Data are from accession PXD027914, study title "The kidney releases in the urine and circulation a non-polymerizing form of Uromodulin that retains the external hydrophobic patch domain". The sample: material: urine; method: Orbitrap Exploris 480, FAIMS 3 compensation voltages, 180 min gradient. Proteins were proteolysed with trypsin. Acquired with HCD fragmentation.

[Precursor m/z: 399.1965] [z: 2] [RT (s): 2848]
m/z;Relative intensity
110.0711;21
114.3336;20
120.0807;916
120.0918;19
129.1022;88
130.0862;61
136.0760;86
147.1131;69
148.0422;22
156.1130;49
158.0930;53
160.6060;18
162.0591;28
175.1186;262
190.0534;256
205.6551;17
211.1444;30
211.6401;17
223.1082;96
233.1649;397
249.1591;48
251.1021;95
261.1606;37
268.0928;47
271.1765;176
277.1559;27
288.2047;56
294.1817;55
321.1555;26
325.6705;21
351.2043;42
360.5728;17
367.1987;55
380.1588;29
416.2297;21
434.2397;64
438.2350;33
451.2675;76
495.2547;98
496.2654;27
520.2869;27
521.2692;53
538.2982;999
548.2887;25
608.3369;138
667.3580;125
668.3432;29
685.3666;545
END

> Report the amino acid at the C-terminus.
Lysine, symbol K.

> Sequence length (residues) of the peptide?
The peptide is 7 residues long.

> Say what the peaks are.
120.08 immonium F, 129.10 y1-H2O, 130.09 y1-NH3, 147.11 y1, 162.06 a1, 190.05 b1, 277.16 y2-NH3, 294.18 y2, 351.20 y3, 367.20 p-CH4SO 2+, 438.24 y4, 495.25 y5, 608.34 y6

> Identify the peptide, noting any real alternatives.
  [+42.0106]-M[+15.9949]LGSGFK	99%